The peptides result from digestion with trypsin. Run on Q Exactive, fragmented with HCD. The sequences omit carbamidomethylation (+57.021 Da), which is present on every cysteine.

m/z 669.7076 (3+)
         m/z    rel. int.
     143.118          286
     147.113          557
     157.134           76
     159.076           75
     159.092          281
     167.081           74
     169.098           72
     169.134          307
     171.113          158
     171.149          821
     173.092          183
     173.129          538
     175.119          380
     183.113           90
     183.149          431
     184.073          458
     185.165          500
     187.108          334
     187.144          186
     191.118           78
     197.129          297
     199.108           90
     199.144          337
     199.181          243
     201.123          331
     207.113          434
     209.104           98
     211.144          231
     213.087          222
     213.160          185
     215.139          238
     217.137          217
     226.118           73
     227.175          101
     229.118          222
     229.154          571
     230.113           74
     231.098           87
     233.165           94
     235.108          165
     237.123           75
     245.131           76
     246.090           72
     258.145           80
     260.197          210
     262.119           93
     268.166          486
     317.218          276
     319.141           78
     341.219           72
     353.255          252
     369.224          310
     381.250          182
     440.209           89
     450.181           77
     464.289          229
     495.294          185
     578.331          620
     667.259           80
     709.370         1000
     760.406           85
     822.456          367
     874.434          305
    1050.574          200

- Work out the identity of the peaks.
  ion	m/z
y(1) +K	147.11
y(2) +I	260.20
y(3) +G	317.22
y(4) +F	464.29
y(5) +N	578.33
y(6) +M	709.37
y(7) +I	822.46
y(9) +DL	1050.57
b(2) +VV	199.14
a(2)	171.15
int. PLG	268.17
int. NFG	319.14
int. PLGL	381.25
int. MNFG	450.18
int. PLGLN	495.29

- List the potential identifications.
  VVPLGLNTYDLIMNFGIK (99%)

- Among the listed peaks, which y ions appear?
  y1, y2, y3, y4, y5, y6, y7 and y9.